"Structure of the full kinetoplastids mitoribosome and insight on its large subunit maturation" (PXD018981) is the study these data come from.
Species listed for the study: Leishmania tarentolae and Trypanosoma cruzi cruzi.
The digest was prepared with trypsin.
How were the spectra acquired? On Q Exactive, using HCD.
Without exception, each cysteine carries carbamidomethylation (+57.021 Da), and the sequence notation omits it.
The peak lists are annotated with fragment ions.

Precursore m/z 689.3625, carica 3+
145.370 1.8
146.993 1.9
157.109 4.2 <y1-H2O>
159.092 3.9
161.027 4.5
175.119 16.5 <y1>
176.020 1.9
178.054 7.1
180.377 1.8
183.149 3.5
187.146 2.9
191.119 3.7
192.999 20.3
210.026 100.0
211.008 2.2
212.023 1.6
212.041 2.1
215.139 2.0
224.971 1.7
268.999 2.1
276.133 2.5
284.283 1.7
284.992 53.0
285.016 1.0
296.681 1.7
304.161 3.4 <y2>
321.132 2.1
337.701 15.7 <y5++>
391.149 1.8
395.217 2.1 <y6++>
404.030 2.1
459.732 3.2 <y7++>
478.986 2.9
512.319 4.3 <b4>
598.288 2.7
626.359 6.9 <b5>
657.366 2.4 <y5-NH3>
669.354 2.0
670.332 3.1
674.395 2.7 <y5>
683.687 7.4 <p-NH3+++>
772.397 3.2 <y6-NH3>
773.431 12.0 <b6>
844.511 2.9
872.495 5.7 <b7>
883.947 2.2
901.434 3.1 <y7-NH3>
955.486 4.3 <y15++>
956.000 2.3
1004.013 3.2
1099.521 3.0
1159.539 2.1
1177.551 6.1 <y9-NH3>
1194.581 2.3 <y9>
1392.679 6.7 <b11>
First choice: RIIENFVFEEDTLRER - almost certain
PTMs: none | Formula: C91H144N26O29 | Error: +3.1 ppm | From protein: Uncharacterized protein (LtaPh_3662100, A0A640KXH3) | Location: 161-176 | Taxon: Leishmania tarentolae | Neutral mass: 2065.066 Da